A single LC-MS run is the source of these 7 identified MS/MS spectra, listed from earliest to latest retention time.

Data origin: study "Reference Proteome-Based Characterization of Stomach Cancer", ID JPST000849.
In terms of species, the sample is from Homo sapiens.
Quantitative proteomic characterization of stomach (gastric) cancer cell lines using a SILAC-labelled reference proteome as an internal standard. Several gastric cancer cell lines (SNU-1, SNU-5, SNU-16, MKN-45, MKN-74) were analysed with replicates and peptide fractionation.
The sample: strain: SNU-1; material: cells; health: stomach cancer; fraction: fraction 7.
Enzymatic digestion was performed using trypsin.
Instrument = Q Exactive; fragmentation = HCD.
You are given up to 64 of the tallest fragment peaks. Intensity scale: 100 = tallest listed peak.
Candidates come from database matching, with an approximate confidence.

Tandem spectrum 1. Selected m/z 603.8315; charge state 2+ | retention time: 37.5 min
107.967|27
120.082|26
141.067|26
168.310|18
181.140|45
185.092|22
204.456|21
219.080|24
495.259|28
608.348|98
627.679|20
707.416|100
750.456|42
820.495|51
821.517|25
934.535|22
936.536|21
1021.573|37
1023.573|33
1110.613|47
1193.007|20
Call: ANSNLVLQADR[Label:13C(6)] (99%)
Annotation: 181.140 (y1+); 495.259 (y4+); 608.348 (y5+); 707.416 (y6+); 820.495 (y7+); 934.535 (y8+); 1021.573 (y9+)

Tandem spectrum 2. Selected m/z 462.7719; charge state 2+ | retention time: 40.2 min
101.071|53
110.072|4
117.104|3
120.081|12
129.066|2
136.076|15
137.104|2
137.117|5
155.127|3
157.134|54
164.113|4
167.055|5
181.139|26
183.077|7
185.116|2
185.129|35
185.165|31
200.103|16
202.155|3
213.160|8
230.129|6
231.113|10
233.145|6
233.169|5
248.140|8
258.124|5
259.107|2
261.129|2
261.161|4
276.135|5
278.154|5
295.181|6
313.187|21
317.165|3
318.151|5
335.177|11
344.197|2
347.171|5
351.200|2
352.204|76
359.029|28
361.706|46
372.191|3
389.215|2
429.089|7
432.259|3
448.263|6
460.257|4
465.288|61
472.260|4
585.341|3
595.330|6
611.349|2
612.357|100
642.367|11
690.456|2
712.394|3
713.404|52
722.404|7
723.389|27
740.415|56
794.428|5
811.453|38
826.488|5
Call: LAQFIGNR[Label:13C(6)] (99%)
Annotation: 101.071 (imm Q); 120.081 (imm F); 157.134 (a2+); 164.113 (y1-NH3+); 181.139 (y1+); 185.129 (b2+); 200.103 (internal-AQ); 233.145 (y4++); 248.140 (internal-QF-CO); 261.161 (internal-FI); 276.135 (internal-QF); 278.154 (y2-NH3+); 295.181 (y2+); 313.187 (b3+); 335.177 (y3-NH3+); 347.171 (internal-AQF); 352.204 (y3+); 432.259 (a4+); 448.263 (y4-NH3+); 460.257 (b4+); 465.288 (y4+); 595.330 (y5-NH3+); 612.357 (y5+); 723.389 (y6-NH3+); 740.415 (y6+); 794.428 (y7-NH3+); 811.453 (y7+)

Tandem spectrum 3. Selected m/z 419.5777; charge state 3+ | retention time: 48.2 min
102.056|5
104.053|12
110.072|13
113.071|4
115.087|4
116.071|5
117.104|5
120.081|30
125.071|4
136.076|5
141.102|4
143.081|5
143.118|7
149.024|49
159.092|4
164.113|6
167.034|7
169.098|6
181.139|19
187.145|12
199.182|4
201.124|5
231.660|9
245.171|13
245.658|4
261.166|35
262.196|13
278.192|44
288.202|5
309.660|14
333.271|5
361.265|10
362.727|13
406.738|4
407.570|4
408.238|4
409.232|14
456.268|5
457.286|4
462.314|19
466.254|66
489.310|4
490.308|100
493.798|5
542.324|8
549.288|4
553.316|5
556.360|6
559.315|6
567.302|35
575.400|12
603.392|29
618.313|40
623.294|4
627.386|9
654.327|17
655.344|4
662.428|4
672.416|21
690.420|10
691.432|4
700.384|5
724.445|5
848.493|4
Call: VR[Label:13C(6)]VELSTGMPR[Label:13C(6)] (99%)
Annotation: 102.056 (imm E); 104.053 (imm M); 164.113 (y1-NH3+); 181.139 (y1+); 201.124 (internal-LS); 245.171 (b2-NH3+); 245.658 (b4++); 261.166 (y2-NH3+); 262.196 (b2+); 278.192 (y2+); 333.271 (a3+); 361.265 (b3+); 409.232 (y3+); 462.314 (a4+); 466.254 (y4+); 490.308 (b4+); 549.288 (y5-H2O+); 567.302 (y5+); 575.400 (a5+); 603.392 (b5+); 662.428 (a6+); 672.416 (b6-H2O+); 690.420 (b6+); 848.493 (b8+)

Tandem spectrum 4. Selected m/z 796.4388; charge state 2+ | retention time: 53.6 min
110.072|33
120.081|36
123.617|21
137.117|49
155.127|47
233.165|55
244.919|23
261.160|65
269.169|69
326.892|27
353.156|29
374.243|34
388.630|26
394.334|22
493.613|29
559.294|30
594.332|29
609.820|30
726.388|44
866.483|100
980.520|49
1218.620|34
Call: FLITHNPTNATLNK[Label:13C(6)15N(2)] (99%)
Annotation: 110.072 (imm H); 120.081 (imm F); 137.117 (y1-H2O+); 155.127 (y1+); 233.165 (a2+); 261.160 (b2+); 269.169 (y2+); 353.156 (internal-THN); 374.243 (b3+); 559.294 (y10++); 594.332 (b5-H2O+); 609.820 (y11++); 726.388 (b6+); 866.483 (y8+); 980.520 (y9+); 1218.620 (y11+)

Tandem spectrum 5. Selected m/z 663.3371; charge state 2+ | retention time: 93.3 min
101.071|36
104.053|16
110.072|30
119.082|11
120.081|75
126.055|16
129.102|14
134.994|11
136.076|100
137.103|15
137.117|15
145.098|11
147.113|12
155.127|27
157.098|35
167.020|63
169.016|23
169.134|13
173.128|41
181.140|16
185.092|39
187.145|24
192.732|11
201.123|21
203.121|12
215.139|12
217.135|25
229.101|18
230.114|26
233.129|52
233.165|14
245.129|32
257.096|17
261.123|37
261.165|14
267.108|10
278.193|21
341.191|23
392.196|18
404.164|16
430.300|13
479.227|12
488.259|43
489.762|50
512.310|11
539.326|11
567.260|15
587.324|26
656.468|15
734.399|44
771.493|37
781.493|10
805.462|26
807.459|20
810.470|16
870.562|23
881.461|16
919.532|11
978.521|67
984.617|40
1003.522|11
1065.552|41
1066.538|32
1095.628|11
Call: YPSPFFVFGEK[Label:13C(6)15N(2)] (99%)
Annotation: 120.081 (imm F); 136.076 (imm Y); 137.117 (y1-H2O+); 155.127 (y1+); 233.129 (a2+); 261.123 (b2+); 341.191 (y3+); 392.196 (internal-PFF); 479.227 (internal-SPFF); 488.259 (y4+); 489.762 (y8++); 587.324 (y5+); 734.399 (y6+); 881.461 (y7+); 978.521 (y8+); 1065.552 (y9+)

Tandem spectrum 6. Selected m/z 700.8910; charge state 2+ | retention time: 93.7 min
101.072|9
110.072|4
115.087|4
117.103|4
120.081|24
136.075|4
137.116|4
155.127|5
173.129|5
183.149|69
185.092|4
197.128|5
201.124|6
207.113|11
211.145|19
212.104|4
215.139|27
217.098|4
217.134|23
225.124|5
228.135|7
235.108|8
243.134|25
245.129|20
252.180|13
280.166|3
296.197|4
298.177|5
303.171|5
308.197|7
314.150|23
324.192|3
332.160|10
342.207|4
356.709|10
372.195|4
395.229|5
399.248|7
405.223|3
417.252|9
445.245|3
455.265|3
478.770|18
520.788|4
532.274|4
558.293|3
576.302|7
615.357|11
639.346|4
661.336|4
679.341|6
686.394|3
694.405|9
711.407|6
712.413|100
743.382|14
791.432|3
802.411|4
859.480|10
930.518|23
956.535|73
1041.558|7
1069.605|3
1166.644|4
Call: FSPIPFPPLSYK[Label:13C(6)15N(2)] (99%)
Annotation: 120.081 (imm F); 136.075 (imm Y); 137.116 (y1-H2O+); 155.127 (y1+); 173.129 (internal-LS-CO); 183.149 (internal-PI-CO); 185.092 (internal-SP); 201.124 (internal-LS); 207.113 (a2+); 211.145 (internal-PI); 217.098 (b2-H2O+); 217.134 (internal-PF-CO); 235.108 (b2+); 245.129 (internal-PF); 280.166 (internal-SPI-H2O); 298.177 (internal-SPI); 308.197 (internal-PIP); 314.150 (b3-H2O+); 332.160 (b3+); 356.709 (y6++); 395.229 (internal-SPIP); 405.223 (y3+); 417.252 (a4+); 445.245 (b4+); 455.265 (internal-PIPF); 478.770 (y8++); 558.293 (internal-PPLSY); 615.357 (y5+); 639.346 (internal-PFPPLS); 694.405 (y6-H2O+); 712.413 (y6+); 859.480 (y7+); 956.535 (y8+)

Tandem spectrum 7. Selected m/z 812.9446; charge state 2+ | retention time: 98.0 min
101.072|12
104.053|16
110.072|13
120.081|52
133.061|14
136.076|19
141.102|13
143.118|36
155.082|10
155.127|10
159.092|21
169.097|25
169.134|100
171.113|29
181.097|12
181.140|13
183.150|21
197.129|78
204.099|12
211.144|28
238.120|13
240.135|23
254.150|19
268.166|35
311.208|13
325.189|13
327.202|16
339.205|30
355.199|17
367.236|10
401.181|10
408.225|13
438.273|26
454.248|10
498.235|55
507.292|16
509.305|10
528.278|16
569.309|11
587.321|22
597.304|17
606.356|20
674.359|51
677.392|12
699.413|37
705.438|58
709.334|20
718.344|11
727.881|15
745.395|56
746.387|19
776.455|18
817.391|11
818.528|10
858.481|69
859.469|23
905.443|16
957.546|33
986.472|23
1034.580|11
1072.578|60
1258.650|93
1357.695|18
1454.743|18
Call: AVPVWDVLASGYVSR[Label:13C(6)] (99%)
Annotation: 136.076 (imm Y); 143.118 (a2+); 159.092 (imm W); 171.113 (b2+); 181.140 (y1+); 268.166 (b3+); 367.236 (b4+); 401.181 (internal-VWD); 498.235 (internal-PVWD); 528.278 (y10-NH3++); 569.309 (y5-H2O+); 587.321 (y5+); 597.304 (internal-PVWDV); 674.359 (y6+); 745.395 (y7+); 858.481 (y8+); 957.546 (y9+); 1072.578 (y10+); 1258.650 (b12+)